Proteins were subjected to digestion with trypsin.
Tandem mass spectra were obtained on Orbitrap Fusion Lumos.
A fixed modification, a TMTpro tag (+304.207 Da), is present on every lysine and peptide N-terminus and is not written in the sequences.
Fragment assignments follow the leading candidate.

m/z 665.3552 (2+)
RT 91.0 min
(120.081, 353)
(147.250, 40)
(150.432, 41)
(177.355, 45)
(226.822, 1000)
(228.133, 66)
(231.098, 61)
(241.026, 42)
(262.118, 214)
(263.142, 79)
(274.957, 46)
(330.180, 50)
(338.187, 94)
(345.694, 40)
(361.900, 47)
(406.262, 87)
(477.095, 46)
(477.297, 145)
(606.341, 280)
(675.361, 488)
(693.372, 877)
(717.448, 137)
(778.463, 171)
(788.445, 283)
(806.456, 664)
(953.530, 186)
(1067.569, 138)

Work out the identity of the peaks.
imm(F) at 120.081, internal-NL at 228.133, internal-FN at 262.118, y2 at 263.142, b1 at 406.262, b2 at 477.297, b3 at 606.341, b4-H2O at 675.361, b4 at 693.372, a5 at 778.463, b5-H2O at 788.445, b5 at 806.456, b6 at 953.530, b7 at 1067.569

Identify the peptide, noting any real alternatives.
TAESIFNLM 99%

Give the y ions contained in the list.
y2.

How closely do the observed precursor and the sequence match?
Taking 665.3558 as the calculated m/z, the error equals -0.9 ppm.

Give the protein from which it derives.
Transcription termination/antitermination protein NusA (nusA, Q6MMS7), residues 353 to 361.

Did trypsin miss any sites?
None were missed.